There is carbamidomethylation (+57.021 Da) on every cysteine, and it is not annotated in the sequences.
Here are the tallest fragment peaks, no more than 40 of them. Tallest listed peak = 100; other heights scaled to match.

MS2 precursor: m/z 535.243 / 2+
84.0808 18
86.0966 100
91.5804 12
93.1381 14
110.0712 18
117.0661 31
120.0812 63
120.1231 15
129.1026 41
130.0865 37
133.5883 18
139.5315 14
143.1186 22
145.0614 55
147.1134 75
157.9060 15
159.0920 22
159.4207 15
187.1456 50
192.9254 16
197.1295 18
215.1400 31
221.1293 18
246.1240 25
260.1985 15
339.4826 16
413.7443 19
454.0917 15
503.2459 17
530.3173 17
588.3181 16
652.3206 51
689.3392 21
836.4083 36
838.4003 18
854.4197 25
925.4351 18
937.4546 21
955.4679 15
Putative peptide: SGSWM(ox)NMIK, probability 60%; else SGSWMNM(ox)IK, probability 40%
Measured neutral mass: 1068.471 Da
Peak annotations for the first candidate: 84.0808: immonium K-17, 86.0966: immonium L/I, 117.0661: a2, 129.1026: y1-18, 130.0865: y1-17, 145.0614: b2, 147.1134: y1, 159.0920: immonium W, 260.1985: y2, 503.2459: precursor-64^2+, 588.3181: y5-64, 652.3206: y5, 838.4003: y6, 925.4351: y7

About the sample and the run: The sample originates from Prevotella intermedia ATCC 25611 = DSM 20706. The sample: strain: ATCC 25611; medium: brain-heart infusion and tryptic soy broth with hemin, vitamin K and cysteine; time: 24 h growth. Digested with trypsin. Instrument of acquisition: Orbitrap Fusion Lumos.